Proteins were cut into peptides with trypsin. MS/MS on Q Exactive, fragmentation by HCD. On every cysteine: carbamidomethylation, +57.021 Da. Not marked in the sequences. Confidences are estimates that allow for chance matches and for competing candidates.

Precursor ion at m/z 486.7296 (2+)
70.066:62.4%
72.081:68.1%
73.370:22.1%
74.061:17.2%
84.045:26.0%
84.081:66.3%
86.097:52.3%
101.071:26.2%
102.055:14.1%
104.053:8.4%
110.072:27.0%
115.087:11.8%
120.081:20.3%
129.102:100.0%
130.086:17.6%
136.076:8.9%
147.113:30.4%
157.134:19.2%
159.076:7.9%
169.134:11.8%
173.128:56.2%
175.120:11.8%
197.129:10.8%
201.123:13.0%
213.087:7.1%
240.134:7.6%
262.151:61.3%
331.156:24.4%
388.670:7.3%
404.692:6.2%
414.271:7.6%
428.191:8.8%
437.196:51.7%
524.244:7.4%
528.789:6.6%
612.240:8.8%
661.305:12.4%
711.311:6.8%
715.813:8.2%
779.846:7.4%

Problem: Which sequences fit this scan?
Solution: VPDHFDSR
Confidence in the match: very high

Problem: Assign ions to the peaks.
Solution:
imm. P	70.066
imm. V	72.081
imm. H	110.072
imm. F	120.081
a2	169.134
y1	175.120
b2	197.129
PD internal	213.087
y2	262.151
y5++	331.156
y6++	388.670
y7-H2O++	428.191
y7++	437.196
y4	524.244
PDHFD internal	612.240
y5	661.305
b6	711.311

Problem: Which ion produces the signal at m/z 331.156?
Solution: The identity of the m/z 331.156 peak is y5++: the last 5 residues (HFDSR), charge 2+.

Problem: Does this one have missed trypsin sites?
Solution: No missed sites.

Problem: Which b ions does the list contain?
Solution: b2 and b6.